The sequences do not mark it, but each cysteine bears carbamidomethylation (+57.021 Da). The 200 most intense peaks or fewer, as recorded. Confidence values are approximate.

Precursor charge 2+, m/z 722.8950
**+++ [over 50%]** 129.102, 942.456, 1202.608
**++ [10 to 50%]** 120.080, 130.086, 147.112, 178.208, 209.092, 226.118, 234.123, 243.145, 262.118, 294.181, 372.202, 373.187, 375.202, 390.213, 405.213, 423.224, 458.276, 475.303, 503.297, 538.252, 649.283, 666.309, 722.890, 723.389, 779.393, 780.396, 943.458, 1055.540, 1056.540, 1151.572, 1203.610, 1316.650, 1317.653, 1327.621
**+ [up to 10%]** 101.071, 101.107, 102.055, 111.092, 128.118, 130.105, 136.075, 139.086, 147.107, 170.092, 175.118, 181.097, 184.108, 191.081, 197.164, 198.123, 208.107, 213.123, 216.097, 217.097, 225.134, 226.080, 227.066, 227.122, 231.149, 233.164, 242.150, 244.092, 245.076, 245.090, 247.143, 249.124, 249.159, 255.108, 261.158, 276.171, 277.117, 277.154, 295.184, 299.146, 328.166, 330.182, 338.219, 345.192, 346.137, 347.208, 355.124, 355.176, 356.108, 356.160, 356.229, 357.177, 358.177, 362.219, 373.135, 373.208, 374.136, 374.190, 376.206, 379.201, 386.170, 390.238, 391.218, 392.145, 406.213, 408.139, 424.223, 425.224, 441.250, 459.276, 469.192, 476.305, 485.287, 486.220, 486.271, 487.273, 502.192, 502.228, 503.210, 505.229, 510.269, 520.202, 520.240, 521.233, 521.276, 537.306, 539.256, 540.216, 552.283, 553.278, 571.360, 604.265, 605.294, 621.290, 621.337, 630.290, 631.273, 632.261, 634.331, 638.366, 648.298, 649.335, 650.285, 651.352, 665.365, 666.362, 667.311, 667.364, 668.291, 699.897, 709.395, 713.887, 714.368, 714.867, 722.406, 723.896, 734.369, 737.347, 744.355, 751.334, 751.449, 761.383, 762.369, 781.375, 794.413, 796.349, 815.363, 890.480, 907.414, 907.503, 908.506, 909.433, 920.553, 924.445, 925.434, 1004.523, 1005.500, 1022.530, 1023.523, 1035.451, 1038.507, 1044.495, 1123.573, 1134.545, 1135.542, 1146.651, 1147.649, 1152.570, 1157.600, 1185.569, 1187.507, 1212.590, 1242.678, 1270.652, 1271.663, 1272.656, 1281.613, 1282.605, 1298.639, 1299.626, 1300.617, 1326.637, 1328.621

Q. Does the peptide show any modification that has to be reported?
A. Yes, as follows: deamidation on N9.

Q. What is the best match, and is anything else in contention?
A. {"KNSGVLDIN[+0.9840]NKNK": "firm"}

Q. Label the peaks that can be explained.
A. [(101.107, "a1"), (129.102, "y1-H2O"), (130.086, "y1-NH3"), (130.105, "y1-H2O M+1"), (147.112, "y1"), (225.134, "b2-H2O"), (226.118, "b2-NH3"), (227.122, "b2-NH3 M+1"), (243.145, "b2"), (261.158, "y2"), (330.182, "b3"), (405.213, "b8-H2O^2"), (485.287, "y4-H2O"), (486.271, "b5"), (487.273, "b5 M+1"), (503.297, "y4"), (520.240, "b10-NH3^2"), (521.276, "y9-NH3^2"), (713.887, "p-H2O^2"), (714.368, "b7"), (722.890, "p^2"), (723.389, "p^2 M+1"), (723.896, "p^2 M+2"), (924.445, "b9-H2O"), (925.434, "b9-NH3"), (942.456, "b9"), (943.458, "b9 M+1"), (1038.507, "b10-H2O"), (1185.569, "y11-NH3"), (1202.608, "y11"), (1203.610, "y11 M+1"), (1270.652, "a12"), (1271.663, "a12 M+1"), (1272.656, "a12 M+2"), (1281.613, "b12-NH3"), (1298.639, "b12"), (1299.626, "y12-NH3"), (1300.617, "y12-NH3 M+1"), (1316.650, "y12"), (1317.653, "y12 M+1")]

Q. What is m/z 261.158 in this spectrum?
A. The ion observed at m/z 261.158 is y2. It represents the last 2 residues (NK), charge 1+.

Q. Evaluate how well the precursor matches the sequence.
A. By calculation the m/z is 722.8914, which means an error of +5.0 ppm.

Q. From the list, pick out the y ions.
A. y1, y2, y4, y11 and y12.

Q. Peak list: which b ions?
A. b2, b3, b5, b7, b9 and b12.